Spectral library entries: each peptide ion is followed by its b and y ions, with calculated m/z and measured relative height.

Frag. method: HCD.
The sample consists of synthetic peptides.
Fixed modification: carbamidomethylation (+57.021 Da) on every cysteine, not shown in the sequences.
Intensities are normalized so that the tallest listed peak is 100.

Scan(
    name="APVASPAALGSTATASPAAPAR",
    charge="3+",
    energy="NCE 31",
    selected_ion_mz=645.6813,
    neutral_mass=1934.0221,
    mz=[169.097, 175.119, 268.166, 291.672, 339.203, 343.209, 426.235, 485.283, 523.287, 582.336, 594.325, 665.362, 669.368, 671.360, 740.405, 778.446, 835.467, 841.453, 912.490, 922.499, 1023.547, 1100.569, 1157.591],
    y=[28, 66, 24, 41, 12, 34, 12, 18, 3, 100, 6, 12, 61, 3, 25, 16, 14, 27, 10, 8, 4, 1, 6],
    ion=["b2", "y1", "b3", "y6++", "b4", "y3", "b5", "y5", "b6", "y6", "b7", "b8", "y7", "y15++", "y8", "b9", "b10", "y9", "y10", "b11", "b12", "y12", "y13"]
)

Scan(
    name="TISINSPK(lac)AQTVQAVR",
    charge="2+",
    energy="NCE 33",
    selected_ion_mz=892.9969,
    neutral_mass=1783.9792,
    mz=[175.119, 215.139, 274.187, 302.171, 345.224, 457.253, 473.283, 529.298, 536.809, 572.352, 585.336, 607.325, 616.330, 628.852, 673.399, 801.458, 872.495, 1072.611, 1169.664, 1256.696, 1370.739, 1483.823, 1570.855],
    y=[14, 26, 5, 23, 9, 1, 12, 2, 1, 6, 22, 2, 2, 3, 14, 20, 31, 11, 100, 38, 48, 4, 12],
    ion=["y1", "b2", "y2", "b3", "y3", "b8++", "y4", "b5", "y9++", "y5", "y10++", "b11++", "b6", "y11++", "y6", "y7", "y8", "y9", "y10", "y11", "y12", "y13", "y14"]
)

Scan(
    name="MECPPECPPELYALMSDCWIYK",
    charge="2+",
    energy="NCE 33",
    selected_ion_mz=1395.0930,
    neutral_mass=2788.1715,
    mz=[147.113, 261.090, 310.176, 421.121, 609.340, 615.227, 744.269, 769.370, 904.300, 943.447, 971.429, 1102.470, 1185.036, 1215.554, 1286.591, 1788.833, 1885.886],
    y=[58, 44, 94, 29, 33, 42, 52, 51, 54, 40, 76, 38, 73, 49, 45, 41, 100],
    ion=["y1", "b2", "y2", "b3", "y4", "b5", "b6", "y5", "b7", "y15++", "y7", "y8", "y19++", "y9", "y10", "y14", "y15"]
)

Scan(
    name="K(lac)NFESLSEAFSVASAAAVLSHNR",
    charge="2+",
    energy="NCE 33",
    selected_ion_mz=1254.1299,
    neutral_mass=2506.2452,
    mz=[175.119, 315.166, 462.235, 513.253, 626.337, 725.405, 796.442, 867.480, 1096.586, 1282.686, 1429.755, 1500.792, 1716.866],
    y=[100, 32, 49, 27, 57, 28, 46, 35, 66, 61, 40, 74, 43],
    ion=["y1", "b2", "b3", "y4", "y5", "y6", "y7", "y8", "y11", "y13", "y14", "y15", "y17"]
)

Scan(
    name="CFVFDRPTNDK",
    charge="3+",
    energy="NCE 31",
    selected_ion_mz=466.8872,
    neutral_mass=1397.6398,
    mz=[147.113, 262.140, 287.645, 308.106, 365.696, 376.183, 407.175, 413.189, 423.209, 477.230, 496.743, 546.278, 574.283, 619.812, 626.774, 730.384, 825.371, 845.411, 992.480, 1091.548],
    y=[79, 12, 1, 23, 18, 4, 7, 2, 17, 3, 87, 100, 10, 21, 2, 3, 1, 9, 23, 1],
    ion=["y1", "y2", "y5++", "b2", "y6++", "y3", "b3", "b6++", "y7++", "y4", "y8++", "y9++", "y5", "y10++", "b10++", "y6", "b6", "y7", "y8", "y9"]
)

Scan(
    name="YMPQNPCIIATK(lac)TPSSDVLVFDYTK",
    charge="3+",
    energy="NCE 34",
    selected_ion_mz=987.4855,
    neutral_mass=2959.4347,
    mz=[147.113, 248.160, 295.111, 411.224, 520.222, 526.251, 634.265, 673.319, 685.846, 736.369, 772.388, 836.427, 885.472, 984.540, 988.958, 1099.567, 1186.599, 1273.631, 1285.146, 1370.684, 1399.193, 1471.731, 1671.848, 1772.895, 1843.932],
    y=[10, 15, 7, 22, 2, 23, 8, 51, 16, 4, 30, 1, 36, 15, 12, 10, 16, 19, 2, 100, 100, 25, 2, 2, 2],
    ion=["y1", "y2", "b2", "y3", "b4", "y4", "b5", "y5", "y12++", "y13++", "y6", "y14++", "y7", "y8", "b17++", "y9", "y10", "y11", "y22++", "y12", "y24++", "y13", "y14", "y15", "y16"]
)

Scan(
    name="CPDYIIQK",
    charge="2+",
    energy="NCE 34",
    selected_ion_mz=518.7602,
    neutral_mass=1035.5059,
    mz=[147.113, 258.091, 275.171, 373.118, 388.255, 438.745, 501.340, 536.181, 649.265, 664.403, 779.430, 876.483],
    y=[100, 23, 63, 60, 83, 78, 35, 72, 88, 56, 81, 54],
    ion=["y1", "b2", "y2", "b3", "y3", "y7++", "y4", "b4", "b5", "y5", "y6", "y7"]
)

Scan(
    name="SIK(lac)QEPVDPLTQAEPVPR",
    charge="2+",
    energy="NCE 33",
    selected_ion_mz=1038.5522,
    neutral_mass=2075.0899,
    mz=[175.119, 201.123, 272.172, 401.239, 468.293, 668.373, 1107.616, 1222.643, 1418.764, 1547.806],
    y=[17, 9, 22, 34, 28, 14, 95, 19, 100, 11],
    ion=["y1", "b2", "y2", "b3", "y4", "y6", "y10", "y11", "y13", "y14"]
)

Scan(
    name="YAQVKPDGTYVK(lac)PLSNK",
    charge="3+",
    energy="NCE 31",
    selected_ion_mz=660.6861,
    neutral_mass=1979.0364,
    mz=[147.113, 235.108, 261.156, 279.666, 348.188, 363.166, 379.724, 429.258, 461.272, 462.235, 480.743, 510.790, 558.325, 562.275, 590.330, 647.338, 695.864, 711.867, 758.441, 759.912, 760.393, 802.409, 857.509, 859.431, 873.475, 908.994, 960.479, 1020.572, 1121.620, 1123.542, 1222.610, 1293.668, 1390.721, 1422.726],
    y=[16, 18, 11, 7, 19, 19, 10, 7, 7, 10, 4, 1, 100, 2, 4, 1, 2, 2, 25, 5, 2, 1, 14, 1, 1, 2, 7, 4, 1, 5, 7, 2, 6, 1],
    ion=["y1", "b2", "y2", "y5++", "y3", "b3", "y6++", "y7++", "y4", "b4", "b9++", "y8++", "y5", "b10++", "b5", "y11++", "y12++", "b12++", "y6", "y13++", "b13++", "b7", "y7", "b8", "y15++", "y16++", "b9", "y8", "y9", "b10", "b11", "y11", "y12", "b12"]
)

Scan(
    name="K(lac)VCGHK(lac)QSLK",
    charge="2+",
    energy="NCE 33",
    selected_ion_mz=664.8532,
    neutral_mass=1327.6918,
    mz=[147.113, 260.197, 300.192, 347.229, 475.287, 675.404],
    y=[40, 23, 5, 3, 100, 91],
    ion=["y1", "y2", "b2", "y3", "y4", "y5"]
)

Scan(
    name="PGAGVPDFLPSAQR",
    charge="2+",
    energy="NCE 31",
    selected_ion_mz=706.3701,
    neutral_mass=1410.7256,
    mz=[155.081, 175.119, 226.119, 283.140, 303.178, 374.215, 382.208, 461.247, 479.261, 515.769, 558.299, 565.304, 593.814, 594.288, 629.333, 671.383, 741.357, 818.452, 854.441, 933.479, 1030.532, 1038.526, 1186.621, 1257.659, 1314.680],
    y=[25, 22, 26, 61, 4, 1, 38, 1, 2, 4, 18, 1, 1, 4, 1, 5, 3, 14, 1, 3, 100, 1, 3, 1, 3],
    ion=["b2", "y1", "b3", "b4", "y2", "y3", "b5", "y4", "b6", "y9++", "y5", "y10++", "y11++", "b7", "y12++", "y6", "b8", "y7", "b9", "y8", "y9", "b11", "y11", "y12", "y13"]
)

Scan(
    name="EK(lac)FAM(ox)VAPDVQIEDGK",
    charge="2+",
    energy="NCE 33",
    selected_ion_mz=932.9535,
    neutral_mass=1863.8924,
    mz=[147.113, 204.134, 319.161, 330.166, 448.204, 477.234, 539.250, 561.288, 709.355, 1000.495],
    y=[82, 100, 20, 40, 20, 18, 21, 22, 18, 38],
    ion=["y1", "y2", "y3", "b2", "y4", "b3", "b9++", "y5", "b12++", "y9"]
)

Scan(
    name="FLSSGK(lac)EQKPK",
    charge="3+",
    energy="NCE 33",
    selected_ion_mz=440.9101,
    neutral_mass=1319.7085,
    mz=[147.113, 244.166, 261.160, 372.261, 443.753, 487.269, 500.319, 530.785, 587.327, 629.362, 829.478, 886.499],
    y=[43, 100, 30, 21, 62, 64, 25, 64, 26, 46, 20, 67],
    ion=["y1", "y2", "b2", "y3", "y7++", "y8++", "y4", "y9++", "y10++", "y5", "y6", "y7"]
)

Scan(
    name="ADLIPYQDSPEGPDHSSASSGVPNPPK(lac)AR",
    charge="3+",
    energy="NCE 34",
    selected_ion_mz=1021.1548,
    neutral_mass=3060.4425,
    mz=[175.119, 300.155, 640.378, 851.473, 1325.112, 1832.889],
    y=[46, 44, 60, 100, 47, 48],
    ion=["y1", "b3", "y5", "y7", "y25++", "y18"]
)